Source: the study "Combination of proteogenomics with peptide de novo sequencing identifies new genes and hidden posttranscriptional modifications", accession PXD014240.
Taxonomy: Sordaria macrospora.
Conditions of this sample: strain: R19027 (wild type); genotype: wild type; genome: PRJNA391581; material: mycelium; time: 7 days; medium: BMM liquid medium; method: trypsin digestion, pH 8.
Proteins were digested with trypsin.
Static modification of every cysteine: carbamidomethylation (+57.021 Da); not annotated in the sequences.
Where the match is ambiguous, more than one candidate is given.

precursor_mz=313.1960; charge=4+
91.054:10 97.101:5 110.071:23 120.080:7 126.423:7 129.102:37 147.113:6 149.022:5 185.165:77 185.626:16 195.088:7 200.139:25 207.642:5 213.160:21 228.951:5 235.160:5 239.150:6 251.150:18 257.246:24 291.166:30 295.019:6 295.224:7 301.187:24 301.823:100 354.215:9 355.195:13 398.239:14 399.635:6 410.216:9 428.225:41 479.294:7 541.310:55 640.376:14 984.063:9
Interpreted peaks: imm. H = 110.07 | y1-H2O = 129.10 | y1 = 147.11 | b2 = 200.14 | y3 = 291.17 | b3 = 301.19 | b4 = 398.24 | y4-H2O = 410.22 | y4 = 428.23 | b5-H2O = 479.29 | y5 = 541.31 | y6 = 640.38
Assignment: AKTPVLVLHGSK (0.99)
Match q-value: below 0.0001 | Protein: Phospholipase/carboxylesterase/thioesterase domain-containing protein (SMACR_08347, A0A8S8ZPJ5) | Taxon: Sordaria macrospora | Neutral mass: 1248.755 Da | Residues whose order the peaks leave open: A1-K2, V5-L6, G10-S11